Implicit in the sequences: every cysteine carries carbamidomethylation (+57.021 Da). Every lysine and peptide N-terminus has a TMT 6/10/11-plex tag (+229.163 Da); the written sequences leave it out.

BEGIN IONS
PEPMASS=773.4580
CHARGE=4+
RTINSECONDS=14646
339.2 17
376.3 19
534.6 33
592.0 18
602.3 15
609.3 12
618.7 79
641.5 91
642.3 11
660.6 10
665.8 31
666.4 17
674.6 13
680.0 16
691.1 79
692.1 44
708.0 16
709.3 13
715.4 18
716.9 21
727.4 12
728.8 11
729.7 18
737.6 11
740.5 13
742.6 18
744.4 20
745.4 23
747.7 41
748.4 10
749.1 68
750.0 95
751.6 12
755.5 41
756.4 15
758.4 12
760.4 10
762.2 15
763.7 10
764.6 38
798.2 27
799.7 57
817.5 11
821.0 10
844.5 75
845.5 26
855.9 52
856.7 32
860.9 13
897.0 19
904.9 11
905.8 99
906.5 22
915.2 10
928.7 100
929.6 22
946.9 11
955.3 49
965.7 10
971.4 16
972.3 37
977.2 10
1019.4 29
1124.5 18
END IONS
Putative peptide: AMAVLEPLQVVITNFPAPKPLDIR (very high)
Monoisotopic mass: 3089.8081 Da | Error: -1.7 ppm | Share of listed intensity explained: 49% | Backbone bonds with an ion: 12 of 23 | Measured neutral mass: 3089.803 Da | Order not fixed by the main ion series: A1-V4, P7-L8, N14-F15, P18-R24
Annotated peaks: 534.6 is y7 2+ | 618.7 is y9 2+ +PA | 749.1 is y11 2+ +NF | 799.7 is y12 2+ +T | 855.9 is y13 2+ +I | 905.8 is y14 2+ +V | 955.3 is y15 2+ +V | 1019.4 is y16 2+ +Q | 680.0 is y16 3+ | 1124.5 is y18 2+ +PL | 750.0 is y18 3+ | 602.3 is b4 | 715.4 is b5 +L | 844.5 is b6 +E | 747.7 is b12 2+ | 798.2 is b13 2+ +T | 928.7 is b15 2+ +NF | 977.2 is b16 2+ +P | 845.5 is b6 iso1

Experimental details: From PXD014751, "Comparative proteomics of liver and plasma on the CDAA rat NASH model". The biological material was derived from Rattus norvegicus. Recorded for this sample: strain: Han Wistar (RjHan:WI); time: 12 weeks on diet; diet: CDAA and CSAA animals mixed in one TMT plex. The digestion used trypsin. Precursors were fragmented using CID; instrument: Orbitrap Fusion Lumos. Fragments were measured at unit resolution, so match them within 0.5 m/z.